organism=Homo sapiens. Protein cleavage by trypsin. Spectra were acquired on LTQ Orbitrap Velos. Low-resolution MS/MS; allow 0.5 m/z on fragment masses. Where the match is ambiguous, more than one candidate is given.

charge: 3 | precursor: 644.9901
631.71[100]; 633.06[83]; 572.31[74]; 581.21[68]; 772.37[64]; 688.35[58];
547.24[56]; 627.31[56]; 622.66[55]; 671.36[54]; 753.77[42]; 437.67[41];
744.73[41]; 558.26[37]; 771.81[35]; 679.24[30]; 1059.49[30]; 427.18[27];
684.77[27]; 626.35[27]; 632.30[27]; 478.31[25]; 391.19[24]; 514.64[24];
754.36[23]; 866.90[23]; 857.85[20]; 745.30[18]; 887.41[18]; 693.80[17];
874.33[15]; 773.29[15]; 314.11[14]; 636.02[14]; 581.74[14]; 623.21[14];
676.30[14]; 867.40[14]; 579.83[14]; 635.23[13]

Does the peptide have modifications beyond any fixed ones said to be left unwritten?
No, none.

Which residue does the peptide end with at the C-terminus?
That is arginine (R).

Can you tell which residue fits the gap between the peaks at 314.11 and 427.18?
Difference 113.07, in line with leucine or isoleucine (L/I) (residue mass 113.08).

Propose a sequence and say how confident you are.
SILIMLTDGDPTEGVTDR, probability 0.99

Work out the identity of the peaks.
314.11 -> b(3), 391.19 -> y(3), 427.18 -> b(4), 437.67 -> y(8)^2, 514.64 -> y(10)-H2O^2, 547.24 -> y(5), 558.26 -> b(5), 581.21 -> y(11)^2, 631.71 -> y(12)^2, 671.36 -> b(6), 676.30 -> y(6), 679.24 -> y(13)-H2O^2, 684.77 -> b(13)-H2O^2, 688.35 -> y(13)^2, 693.80 -> b(13)^2, 745.30 -> y(14)-NH3^2 or y(14)-H2O^2, 753.77 -> y(14)^2, 771.81 -> b(15)^2, 772.37 -> b(7), 773.29 -> b(7) 13C, 857.85 -> y(16)-H2O^2, 866.90 -> y(16)^2, 874.33 -> y(8), 887.41 -> b(8), 1059.49 -> b(10)